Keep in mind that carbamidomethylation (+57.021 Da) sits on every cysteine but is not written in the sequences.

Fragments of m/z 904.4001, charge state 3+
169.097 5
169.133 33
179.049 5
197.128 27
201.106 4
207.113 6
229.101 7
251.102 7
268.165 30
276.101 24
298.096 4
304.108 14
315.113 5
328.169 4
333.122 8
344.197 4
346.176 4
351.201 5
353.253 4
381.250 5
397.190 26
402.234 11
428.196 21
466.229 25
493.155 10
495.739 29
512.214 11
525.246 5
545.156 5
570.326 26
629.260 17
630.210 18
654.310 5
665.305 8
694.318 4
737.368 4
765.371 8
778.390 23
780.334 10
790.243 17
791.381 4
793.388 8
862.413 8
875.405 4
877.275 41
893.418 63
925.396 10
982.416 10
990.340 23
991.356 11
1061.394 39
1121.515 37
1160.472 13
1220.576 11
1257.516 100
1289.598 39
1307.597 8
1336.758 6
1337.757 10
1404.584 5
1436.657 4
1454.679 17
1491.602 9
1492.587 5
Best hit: LPGCPPGVDPMVSFPVALSCHCGPC
Assignment confidence: 0.95
PTMs: only the fixed ones
Elemental formula: C116H179N31O34S5
Calculated monoisotopic mass: 2710.1834 Da
Precursor error: -1.8 ppm
Matched intensity: 72%
Bonds covered: 18 of 24
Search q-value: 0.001
Source protein: Lutropin subunit beta (LHB, P04651)
Residues: 89-113
Species: Bos taurus
Precursor neutral mass: 2710.178 Da
What each peak is:
179.049,y1
276.101,y2
333.122,y3
493.155,y4
630.210,y5
790.243,y6
877.275,y7
1061.394,y9
1160.472,y10
1257.516,y11
629.260,y11(2+)
1404.584,y12
1491.602,y13
268.165,b3
428.196,b4
525.246,b5
778.390,b8
893.418,b9
1121.515,b11
1220.576,b12
1307.597,b13
1454.679,b14
315.113,y3-H2O
875.405,b9-H2O
1289.598,b13-H2O
1436.657,b14-H2O
169.133,PV-CO internal
197.128,PV internal
201.106,PM-CO internal
229.101,PM internal
298.096,CH internal
328.169,PMV internal
344.197,FPV internal
351.201,PPGV internal
381.250,PVAL internal
466.229,PPGVD internal
545.156,SCHC internal

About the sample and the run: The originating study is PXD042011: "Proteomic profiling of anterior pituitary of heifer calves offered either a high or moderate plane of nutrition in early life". Derived from Bos taurus. Enzyme used for proteolysis: trypsin. Tandem mass spectra were obtained on Q Exactive HF by means of HCD fragmentation.